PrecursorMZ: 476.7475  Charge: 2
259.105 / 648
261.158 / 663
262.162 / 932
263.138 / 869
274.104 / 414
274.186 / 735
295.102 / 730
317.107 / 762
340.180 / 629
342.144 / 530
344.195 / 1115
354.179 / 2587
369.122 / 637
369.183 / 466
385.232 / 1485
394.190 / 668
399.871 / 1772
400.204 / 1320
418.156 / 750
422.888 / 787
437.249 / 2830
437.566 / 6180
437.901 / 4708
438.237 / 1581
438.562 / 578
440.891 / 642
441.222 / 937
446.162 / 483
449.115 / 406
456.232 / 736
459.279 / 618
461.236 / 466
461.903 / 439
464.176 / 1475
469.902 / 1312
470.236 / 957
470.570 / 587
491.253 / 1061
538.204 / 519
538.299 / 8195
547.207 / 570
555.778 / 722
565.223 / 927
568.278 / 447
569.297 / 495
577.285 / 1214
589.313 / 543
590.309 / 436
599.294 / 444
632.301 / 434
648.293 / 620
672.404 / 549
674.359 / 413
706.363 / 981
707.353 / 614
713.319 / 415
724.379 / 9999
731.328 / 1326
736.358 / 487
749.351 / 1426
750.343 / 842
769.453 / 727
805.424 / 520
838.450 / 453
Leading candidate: DLWTYVR - good, 95%
Error: -1.0 ppm | Explained intensity: 33% | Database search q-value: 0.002 | Protein's organism: Myxococcus xanthus | Observed mass: 951.480 Da | Order taken from the database: D1-L2, V6-R7
Assignments:
y2: 274.186
y5-17^2: 354.179
y3: 437.249
y4: 538.299
y5-18: 706.363
y5-17: 707.353
y5: 724.379

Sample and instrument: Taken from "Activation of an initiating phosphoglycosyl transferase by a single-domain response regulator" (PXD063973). The sample was taken from Myxococcus xanthus DK 1622. The sample: strain: DK1622 background; material: cells. The sample was digested using trypsin. Acquisition: HCD on Orbitrap Exploris 480.